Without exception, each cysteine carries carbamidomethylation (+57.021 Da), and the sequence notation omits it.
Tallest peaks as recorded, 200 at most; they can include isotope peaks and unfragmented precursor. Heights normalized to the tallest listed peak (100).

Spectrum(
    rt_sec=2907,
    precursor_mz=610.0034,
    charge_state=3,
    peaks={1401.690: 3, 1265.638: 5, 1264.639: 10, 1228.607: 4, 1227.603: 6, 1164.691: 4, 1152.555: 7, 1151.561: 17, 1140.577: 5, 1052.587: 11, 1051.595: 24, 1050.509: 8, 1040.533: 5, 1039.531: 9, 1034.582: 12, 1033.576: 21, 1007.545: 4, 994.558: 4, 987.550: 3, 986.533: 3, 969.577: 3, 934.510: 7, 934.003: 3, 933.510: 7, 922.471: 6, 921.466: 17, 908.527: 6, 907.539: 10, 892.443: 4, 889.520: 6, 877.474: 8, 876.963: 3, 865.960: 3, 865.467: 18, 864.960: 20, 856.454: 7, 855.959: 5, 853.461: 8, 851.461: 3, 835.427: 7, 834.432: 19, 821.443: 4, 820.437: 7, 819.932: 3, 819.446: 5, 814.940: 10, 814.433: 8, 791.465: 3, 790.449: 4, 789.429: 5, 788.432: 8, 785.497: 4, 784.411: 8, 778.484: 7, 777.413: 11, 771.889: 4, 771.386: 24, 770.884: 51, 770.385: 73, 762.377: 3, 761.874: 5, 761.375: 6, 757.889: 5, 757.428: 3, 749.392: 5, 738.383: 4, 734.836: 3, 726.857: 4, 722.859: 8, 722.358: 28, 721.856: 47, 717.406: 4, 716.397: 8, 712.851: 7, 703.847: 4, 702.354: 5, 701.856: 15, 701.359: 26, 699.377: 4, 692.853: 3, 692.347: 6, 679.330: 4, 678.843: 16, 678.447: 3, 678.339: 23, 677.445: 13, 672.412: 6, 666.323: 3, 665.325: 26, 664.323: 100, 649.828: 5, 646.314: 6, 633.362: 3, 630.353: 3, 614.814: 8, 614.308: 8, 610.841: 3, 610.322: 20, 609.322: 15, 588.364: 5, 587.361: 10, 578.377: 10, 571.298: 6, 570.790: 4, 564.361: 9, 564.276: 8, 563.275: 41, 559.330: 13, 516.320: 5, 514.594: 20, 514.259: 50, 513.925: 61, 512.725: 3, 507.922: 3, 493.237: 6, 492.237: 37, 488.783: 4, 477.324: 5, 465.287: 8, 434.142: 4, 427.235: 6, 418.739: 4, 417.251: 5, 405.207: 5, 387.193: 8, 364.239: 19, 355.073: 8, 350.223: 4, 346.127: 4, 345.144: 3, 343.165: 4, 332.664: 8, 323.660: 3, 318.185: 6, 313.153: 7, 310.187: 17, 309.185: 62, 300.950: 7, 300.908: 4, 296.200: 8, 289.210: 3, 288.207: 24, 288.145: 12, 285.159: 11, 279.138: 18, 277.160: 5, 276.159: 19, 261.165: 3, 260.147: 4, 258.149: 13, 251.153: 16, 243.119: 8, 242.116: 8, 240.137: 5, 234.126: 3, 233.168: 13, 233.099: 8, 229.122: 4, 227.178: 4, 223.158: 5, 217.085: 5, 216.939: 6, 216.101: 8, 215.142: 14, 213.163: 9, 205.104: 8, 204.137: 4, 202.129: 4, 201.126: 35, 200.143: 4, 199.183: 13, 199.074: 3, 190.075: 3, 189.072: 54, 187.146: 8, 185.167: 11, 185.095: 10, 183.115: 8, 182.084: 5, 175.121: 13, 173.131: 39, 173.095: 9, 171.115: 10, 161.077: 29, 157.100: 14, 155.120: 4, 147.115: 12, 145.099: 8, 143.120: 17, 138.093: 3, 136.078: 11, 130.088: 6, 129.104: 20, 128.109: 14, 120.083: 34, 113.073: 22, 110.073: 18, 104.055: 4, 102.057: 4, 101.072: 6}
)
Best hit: VTLIHLTESGITASEEK 99%
PTMs: none | Elemental formula: C79H134N20O29 | Theoretical neutral mass: 1826.9626 Da | Error: +14.1 ppm | Backbone bonds with an ion: 16 of 16 | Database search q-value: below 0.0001 | Observed mass: 1826.988 Da
Peaks accounted for: 147.115: y1 +K | 276.159: y2 +E | 405.207: y3 +E | 492.237: y4 +S | 563.275: y5 +A | 664.323: y6 +T | 332.664: y6^2 | 777.413: y7 +I | 834.432: y8 +G | 921.466: y9 +S | 1050.509: y10 +E | 1151.561: y11 +T | 1264.639: y12 +L | 1401.690: y13 +H | 701.359: y13^2 | 757.889: y14^2 +I | 814.433: y15^2 +L | 864.960: y16^2 +T | 201.126: b2 +VT | 564.361: b5 +LIH | 677.445: b6 +L | 778.484: b7 +T | 907.539: b8 +E | 994.558: b9 +S | 1051.595: b10 +G | 1164.691: b11 +I | 633.362: b12^2 +T | 129.104: y1-18 | 130.088: y1-17 | 258.149: y2-18 | 387.193: y3-18 | 646.314: y6-18 | 323.660: y6-18^2 | 692.347: y13-18^2 | 749.392: y14-17^2 | 855.959: y16-18^2 | 856.454: y16-17^2 | 183.115: b2-18 | 296.200: b3-18 | 889.520: b8-18 | 488.783: b9-18^2 | 1033.576: b10-18 | 173.131: a2 | 346.127: internal SEE | 364.239: internal LIH | 465.287: internal TLIH | 477.324: internal LIHL | 102.057: imm(E) | 110.073: imm(H) | 202.129: b2 13C | 277.160: y2 13C | 493.237: y4 13C | 564.276: y5 13C | 665.325: y6 13C | 666.323: y6 13C2 | 678.447: b6 13C | 692.853: y13-18^2 13C | 701.856: y13^2 13C | 702.354: y13^2 13C2 | 814.940: y15^2 13C | 865.467: y16^2 13C | 922.471: y9 13C | 1034.582: b10-18 13C | 1152.555: y11 13C | 1265.638: y12 13C
Probable second peptide in the scan: GMVPSGASTGEHEAVELR, charge 3, m/z 609.64; its peaks: 175.121: y1 | 189.072: b2 | 288.207: y2 | 417.251: y3 | 516.320: y4 | 587.361: y5 | 853.461: y7 | 1039.531: y9 | 1140.577: y10

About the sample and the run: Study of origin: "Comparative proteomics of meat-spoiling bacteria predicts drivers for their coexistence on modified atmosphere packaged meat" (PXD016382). Sample conditions: material: bacterial cells; medium: meat simulation medium; time: exponential growth phase. Enzyme: trypsin. Mass spectrometer Q Exactive HF-X, fragmentation HCD.